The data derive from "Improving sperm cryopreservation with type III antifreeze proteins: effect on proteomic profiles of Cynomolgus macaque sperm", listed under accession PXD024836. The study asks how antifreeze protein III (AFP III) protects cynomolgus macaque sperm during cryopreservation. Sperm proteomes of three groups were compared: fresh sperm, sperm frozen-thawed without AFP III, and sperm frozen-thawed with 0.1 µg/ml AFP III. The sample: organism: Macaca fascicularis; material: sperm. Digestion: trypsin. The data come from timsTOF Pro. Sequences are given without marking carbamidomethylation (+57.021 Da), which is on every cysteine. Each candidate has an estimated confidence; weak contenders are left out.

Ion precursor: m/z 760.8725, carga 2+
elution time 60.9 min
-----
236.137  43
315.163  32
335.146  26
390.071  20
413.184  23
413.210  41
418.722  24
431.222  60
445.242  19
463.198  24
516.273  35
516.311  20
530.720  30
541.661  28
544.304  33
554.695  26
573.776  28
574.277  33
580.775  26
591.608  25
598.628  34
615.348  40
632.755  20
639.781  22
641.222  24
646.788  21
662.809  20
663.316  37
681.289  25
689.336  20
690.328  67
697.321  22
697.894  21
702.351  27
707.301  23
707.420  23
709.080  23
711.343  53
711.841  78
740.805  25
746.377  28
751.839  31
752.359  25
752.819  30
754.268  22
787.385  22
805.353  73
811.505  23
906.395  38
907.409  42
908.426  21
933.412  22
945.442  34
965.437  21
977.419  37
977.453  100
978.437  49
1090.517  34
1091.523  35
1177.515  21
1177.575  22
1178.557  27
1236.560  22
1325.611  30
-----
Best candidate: VPFSIATDNLQCR (confidence 0.99)
Theoretical neutral mass: 1519.7453 Da | Mass error: -9.8 ppm | Backbone bonds with an ion: 11 of 12 | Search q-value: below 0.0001
Peak labels: 977.453: y8 | 711.841: y12++ isotope | 805.353: y6 | 690.328: y5 | 431.222: b4 | 711.343: y12++ | 413.210: b4-H2O | 615.348: b6 | 906.395: y7 | 516.273: PFSIA internal | 1091.523: y9 isotope | 945.442: b9 | 1090.517: y9 | 544.304: b5 | 702.351: y12-H2O++ | 580.775: y10-NH3++ | 335.146: y2 | 752.359: precursor-NH3++ | 463.198: y3 | 1177.575: y10 | 662.809: y11++ | 516.311: a5 | 445.242: PFSI internal